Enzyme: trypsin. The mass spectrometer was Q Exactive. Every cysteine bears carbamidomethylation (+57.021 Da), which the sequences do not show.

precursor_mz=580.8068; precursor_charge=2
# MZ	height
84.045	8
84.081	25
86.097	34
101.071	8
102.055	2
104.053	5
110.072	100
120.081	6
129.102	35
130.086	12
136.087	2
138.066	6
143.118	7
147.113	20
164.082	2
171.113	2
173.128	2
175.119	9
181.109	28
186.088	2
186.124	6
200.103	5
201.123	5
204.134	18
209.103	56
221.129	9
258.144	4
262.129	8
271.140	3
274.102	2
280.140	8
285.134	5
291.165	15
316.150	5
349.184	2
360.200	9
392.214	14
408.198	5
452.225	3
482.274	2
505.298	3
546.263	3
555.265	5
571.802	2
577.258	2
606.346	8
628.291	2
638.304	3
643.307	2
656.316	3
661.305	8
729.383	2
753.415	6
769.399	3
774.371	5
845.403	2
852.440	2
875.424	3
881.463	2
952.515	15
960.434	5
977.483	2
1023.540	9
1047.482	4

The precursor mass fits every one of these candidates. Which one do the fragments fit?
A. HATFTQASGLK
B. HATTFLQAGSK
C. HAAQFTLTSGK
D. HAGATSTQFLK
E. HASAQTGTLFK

Select C (HAAQFTLTSGK). For the b and y ions, the match counts are 4 for A, 5 for B, 15 for C, 4 for D and 4 for E.

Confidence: very high, 99%
Matched peaks:
* 147.113 = y1
* 204.134 = y2
* 291.165 = y3
* 392.214 = y4
* 505.298 = y5
* 606.346 = y6
* 753.415 = y7
* 952.515 = y9
* 1023.540 = y10
* 209.103 = b2
* 280.140 = b3
* 408.198 = b4
* 555.265 = b5
* 656.316 = b6
* 769.399 = b7
* 129.102 = y1-H2O
* 130.086 = y1-NH3
* 186.124 = y2-H2O
* 262.129 = b3-H2O
* 638.304 = b6-H2O
* 852.440 = b8-H2O
* 181.109 = a2
* 571.802 = precursor-H2O 2+
* 200.103 = internal AQ
* 271.140 = internal AAQ
* 84.045 = Q-NH3 immonium
* 84.081 = K-NH3 immonium
* 86.097 = L/I immonium
* 101.071 = Q immonium
* 110.072 = H immonium
* 120.081 = F immonium
Likely interfering peptide: LSDALDADGQR, 2+, precursor 580.78. Ions: y1 175.119, b2 201.123, b3 316.150, y3 360.200, y5 546.263, y7 774.371, y9 960.434